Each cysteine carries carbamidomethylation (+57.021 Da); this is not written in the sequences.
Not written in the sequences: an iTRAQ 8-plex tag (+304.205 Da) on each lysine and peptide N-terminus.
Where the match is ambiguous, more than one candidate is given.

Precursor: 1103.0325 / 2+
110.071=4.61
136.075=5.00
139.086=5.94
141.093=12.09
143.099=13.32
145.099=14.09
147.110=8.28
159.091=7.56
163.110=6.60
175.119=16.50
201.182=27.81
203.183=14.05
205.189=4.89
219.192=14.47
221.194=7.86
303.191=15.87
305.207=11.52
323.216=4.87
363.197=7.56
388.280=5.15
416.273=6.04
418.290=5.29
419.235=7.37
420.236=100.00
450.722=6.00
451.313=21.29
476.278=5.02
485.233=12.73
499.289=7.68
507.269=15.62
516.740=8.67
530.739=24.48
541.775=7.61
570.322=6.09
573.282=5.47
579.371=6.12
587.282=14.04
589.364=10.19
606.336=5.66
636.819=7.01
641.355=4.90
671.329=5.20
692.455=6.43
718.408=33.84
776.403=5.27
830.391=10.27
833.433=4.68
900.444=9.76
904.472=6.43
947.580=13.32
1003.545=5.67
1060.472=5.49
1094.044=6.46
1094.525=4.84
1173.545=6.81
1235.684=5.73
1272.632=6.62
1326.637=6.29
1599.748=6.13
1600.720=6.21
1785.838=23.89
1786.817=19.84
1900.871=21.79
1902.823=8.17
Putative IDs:
- N[+0.9840]SVGSECYVADEIITSR [99%]
Source protein: Putative aminopeptidase W07G4.4 (C7M84_016655, A0A3R7M2D5)
Protein positions: 229-245
Protein's organism: Penaeus vannamei
Observed mass: 2204.050 Da
Marked peaks:
110.071=4.61 (n/a)
136.075=5.00 (immonium Y)
139.086=5.94 (n/a)
141.093=12.09 (n/a)
143.099=13.32 (n/a)
145.099=14.09 (n/a)
147.110=8.28 (n/a)
159.091=7.56 (n/a)
163.110=6.60 (n/a)
175.119=16.50 (y1)
201.182=27.81 (n/a)
203.183=14.05 (n/a)
205.189=4.89 (n/a)
219.192=14.47 (n/a)
221.194=7.86 (n/a)
303.191=15.87 (n/a)
305.207=11.52 (n/a)
323.216=4.87 (n/a)
363.197=7.56 (y3)
388.280=5.15 (n/a)
416.273=6.04 (n/a)
418.290=5.29 (n/a)
419.235=7.37 (n/a)
420.236=100.00 (b1)
450.722=6.00 (n/a)
451.313=21.29 (n/a)
476.278=5.02 (y4)
485.233=12.73 (n/a)
499.289=7.68 (n/a)
507.269=15.62 (b2)
516.740=8.67 (n/a)
530.739=24.48 (n/a)
541.775=7.61 (n/a)
570.322=6.09 (n/a)
573.282=5.47 (n/a)
579.371=6.12 (n/a)
587.282=14.04 (n/a)
589.364=10.19 (y5)
606.336=5.66 (b3)
636.819=7.01 (n/a)
641.355=4.90 (n/a)
671.329=5.20 (n/a)
692.455=6.43 (n/a)
718.408=33.84 (y6)
776.403=5.27 (n/a)
830.391=10.27 (n/a)
833.433=4.68 (y7)
900.444=9.76 (n/a)
904.472=6.43 (y8)
947.580=13.32 (n/a)
1003.545=5.67 (y9)
1060.472=5.49 (n/a)
1094.044=6.46 (parent-H2O(2+))
1094.525=4.84 (parent-NH3(2+))
1173.545=6.81 (n/a)
1235.684=5.73 (n/a)
1272.632=6.62 (n/a)
1326.637=6.29 (y11)
1599.748=6.13 (y14)
1600.720=6.21 (n/a)
1785.838=23.89 (y16)
1786.817=19.84 (n/a)
1900.871=21.79 (n/a)
1902.823=8.17 (n/a)

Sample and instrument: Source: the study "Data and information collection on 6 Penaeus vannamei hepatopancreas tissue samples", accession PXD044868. Sampled organism(s): Penaeus vannamei. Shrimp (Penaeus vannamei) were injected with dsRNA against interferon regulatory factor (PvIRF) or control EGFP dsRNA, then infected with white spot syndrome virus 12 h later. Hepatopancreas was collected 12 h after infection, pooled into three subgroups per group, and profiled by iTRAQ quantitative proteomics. Sample conditions: material: hepatopancreas; treatment: white spot syndrome virus infection; time: 12 h post infection. Digested with trypsin. The instrument was Q Exactive HF.